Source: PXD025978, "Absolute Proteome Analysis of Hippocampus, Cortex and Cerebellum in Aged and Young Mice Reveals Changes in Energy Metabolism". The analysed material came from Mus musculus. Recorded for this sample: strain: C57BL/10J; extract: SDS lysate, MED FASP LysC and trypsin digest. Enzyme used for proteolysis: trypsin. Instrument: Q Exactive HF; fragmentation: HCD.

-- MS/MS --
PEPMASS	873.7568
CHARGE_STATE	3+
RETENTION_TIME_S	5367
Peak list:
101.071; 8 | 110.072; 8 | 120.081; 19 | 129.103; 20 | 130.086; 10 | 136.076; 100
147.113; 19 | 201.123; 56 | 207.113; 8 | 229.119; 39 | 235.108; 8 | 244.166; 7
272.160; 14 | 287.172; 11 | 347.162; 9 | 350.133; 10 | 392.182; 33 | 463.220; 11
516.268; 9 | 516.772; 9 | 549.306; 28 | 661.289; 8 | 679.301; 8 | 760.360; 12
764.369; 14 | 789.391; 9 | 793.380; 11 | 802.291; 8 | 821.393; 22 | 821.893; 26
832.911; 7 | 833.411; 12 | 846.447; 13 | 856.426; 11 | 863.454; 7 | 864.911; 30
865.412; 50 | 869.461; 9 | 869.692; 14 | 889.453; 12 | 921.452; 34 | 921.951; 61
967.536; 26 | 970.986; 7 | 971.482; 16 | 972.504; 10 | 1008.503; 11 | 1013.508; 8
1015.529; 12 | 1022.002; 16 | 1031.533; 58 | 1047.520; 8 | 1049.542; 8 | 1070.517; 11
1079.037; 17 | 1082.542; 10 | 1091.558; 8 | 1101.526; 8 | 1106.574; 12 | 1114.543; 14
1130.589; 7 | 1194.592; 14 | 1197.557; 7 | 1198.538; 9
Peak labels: 136.076 is imm(Y) | 921.951 is y17++ isotope | 1031.533 is y9 | 201.123 is a2 | 865.412 is y16++ isotope | 229.119 is b2 | 921.452 is y17++ | 392.182 is b3 | 864.911 is y16++ | 967.536 is y9-CH4SO | 821.893 is y15++ isotope | 821.393 is y15++ | 129.103 is y1-H2O | 147.113 is y1 | 1079.037 is y20++ | 971.482 is y18++ isotope | 1114.543 is y21++ | 764.369 is y6 | 1194.592 is y10 | 889.453 is y17-CH4SO++ | 833.411 is y16-CH4SO++ isotope | 760.360 is b7-H2O | 1070.517 is y20-NH3++ | 463.220 is b4 | 130.086 is y1-NH3 | 1082.542 is y21-CH4SO++ | 350.133 is YAN(deam) internal | 516.772 is y9++ isotope | 516.268 is y9++ | 789.391 is y15-CH4SO++ | 207.113 is YA-CO internal | 101.071 is imm(Q) | 661.289 is b6-H2O | 679.301 is b6 | 235.108 is YA internal | 832.911 is y16-CH4SO++ | 970.986 is y18++
Possible peptides:
  DLYAN(deam)TVLSGGTTMYPGIADRM(ox)QK: outside chance
  DLYAN(deam)TVLSGGTTMYPGLADRM(ox)QK: outside chance
  DLYAN(deam)TVLSGGTTMYP(ox)GIADRMQK: outside chance